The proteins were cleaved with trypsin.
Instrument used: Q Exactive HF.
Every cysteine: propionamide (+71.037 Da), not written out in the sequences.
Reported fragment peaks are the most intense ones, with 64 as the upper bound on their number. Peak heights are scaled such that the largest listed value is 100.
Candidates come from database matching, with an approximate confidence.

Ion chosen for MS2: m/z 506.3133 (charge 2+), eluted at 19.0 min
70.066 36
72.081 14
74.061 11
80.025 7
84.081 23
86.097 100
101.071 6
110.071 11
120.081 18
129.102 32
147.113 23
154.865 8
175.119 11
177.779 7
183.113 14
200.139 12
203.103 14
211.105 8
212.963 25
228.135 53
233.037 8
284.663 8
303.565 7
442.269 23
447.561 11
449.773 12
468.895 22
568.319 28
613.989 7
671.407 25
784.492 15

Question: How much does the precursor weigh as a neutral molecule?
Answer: Taking the proton mass 1.00728 off the m/z and then multiplying by 2 gives 1010.612 Da.

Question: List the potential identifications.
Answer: LNITKPTPK, secure, 99%

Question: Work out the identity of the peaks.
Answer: imm(P) = 70.07 | imm(T) = 74.06 | imm(K-NH3) = 84.08 | imm(L/I) = 86.10 | y1-H2O = 129.10 | y1 = 147.11 | a2 = 200.14 | b2-NH3 = 211.11 | b2 = 228.14 | b4 = 442.27 | y8++ = 449.77 | y6 = 671.41 | y7 = 784.49

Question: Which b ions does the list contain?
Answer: b2 and b4.

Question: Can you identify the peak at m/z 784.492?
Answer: You are looking at y7 at m/z 784.492, which corresponds to the last 7 residues (ITKPTPK), charge 1+.

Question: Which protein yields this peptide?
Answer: Solute carrier family 12 member 1 (SLC12A1, A0AAA9RWL3), residues 867 to 875.